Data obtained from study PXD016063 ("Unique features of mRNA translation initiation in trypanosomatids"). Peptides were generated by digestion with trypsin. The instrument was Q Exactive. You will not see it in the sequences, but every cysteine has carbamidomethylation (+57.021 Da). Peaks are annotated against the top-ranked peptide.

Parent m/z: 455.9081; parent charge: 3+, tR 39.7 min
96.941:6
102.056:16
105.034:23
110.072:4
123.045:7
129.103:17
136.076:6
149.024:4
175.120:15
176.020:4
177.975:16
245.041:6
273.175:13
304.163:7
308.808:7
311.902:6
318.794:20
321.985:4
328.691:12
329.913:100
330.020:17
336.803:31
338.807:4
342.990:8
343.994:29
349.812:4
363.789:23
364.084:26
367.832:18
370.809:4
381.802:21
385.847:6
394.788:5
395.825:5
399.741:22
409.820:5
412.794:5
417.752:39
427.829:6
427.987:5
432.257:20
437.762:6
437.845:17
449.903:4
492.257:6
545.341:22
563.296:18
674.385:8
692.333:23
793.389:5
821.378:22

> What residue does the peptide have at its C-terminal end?
Arginine, R.

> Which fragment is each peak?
[(692.333, "b(6)"), (821.378, "b(7)"), (545.341, "y(4)"), (432.257, "y(3)"), (563.296, "b(5)"), (102.056, "immonium E"), (175.120, "y(1)"), (273.175, "y(4)^2+"), (328.691, "y(5)-H2O^2+"), (674.385, "y(5)"), (304.163, "y(2)"), (492.257, "b(4)"), (136.076, "immonium Y"), (793.389, "a(7)"), (449.903, "prec-H2O^3+")]

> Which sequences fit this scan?
TRAYAEELKER
Match probability: 99%

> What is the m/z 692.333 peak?
The identity of the m/z 692.333 peak is b(6): the first 6 residues (TRAYAE), charge 1+.

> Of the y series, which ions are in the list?
y1, y2, y3, y4 and y5.

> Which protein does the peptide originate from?
JAB1/MPN/MOV34 metalloenzyme domain-containing protein (Tc00.1047053510421.210, Q4DXR1, Trypanosoma cruzi), residues 59 to 69; the same sequence is also encoded elsewhere (other genes: 1).